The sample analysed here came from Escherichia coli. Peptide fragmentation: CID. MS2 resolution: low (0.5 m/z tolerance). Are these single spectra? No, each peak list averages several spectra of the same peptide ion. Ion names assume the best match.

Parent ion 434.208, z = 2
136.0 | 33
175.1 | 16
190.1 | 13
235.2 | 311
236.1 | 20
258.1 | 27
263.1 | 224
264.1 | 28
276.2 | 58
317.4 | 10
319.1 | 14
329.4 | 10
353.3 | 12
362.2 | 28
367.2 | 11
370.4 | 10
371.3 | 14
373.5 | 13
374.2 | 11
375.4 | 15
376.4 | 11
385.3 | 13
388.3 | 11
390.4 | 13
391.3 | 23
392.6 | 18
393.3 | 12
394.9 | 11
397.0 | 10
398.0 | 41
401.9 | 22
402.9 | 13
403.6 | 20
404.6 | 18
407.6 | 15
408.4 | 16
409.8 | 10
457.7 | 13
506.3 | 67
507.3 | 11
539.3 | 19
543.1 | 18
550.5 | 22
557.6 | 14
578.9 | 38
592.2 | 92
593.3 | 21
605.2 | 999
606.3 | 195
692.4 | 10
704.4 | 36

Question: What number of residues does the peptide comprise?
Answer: Residue count: 7.

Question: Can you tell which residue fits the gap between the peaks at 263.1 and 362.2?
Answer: The gap is 99.1, which matches valine (V), residue mass 99.1.

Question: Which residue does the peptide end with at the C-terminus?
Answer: Lysine, K.

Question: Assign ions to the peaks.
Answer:
  276.2 y2
  391.3 y3
  506.3 y4
  605.2 y5
  704.4 y6
  263.1 b2
  362.2 b3
  592.2 b5
  258.1 y2-H2O
  235.2 a2
  507.3 y4+i
  593.3 b5+i
  606.3 y5+i

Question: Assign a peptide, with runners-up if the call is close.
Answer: YVVDDEK, probability 99%

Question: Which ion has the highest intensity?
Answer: The peak at m/z 605.2 is the ion y5, which here means the last 5 residues (VDDEK), charge 1+.

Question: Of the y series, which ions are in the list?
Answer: y2, y3, y4, y5 and y6.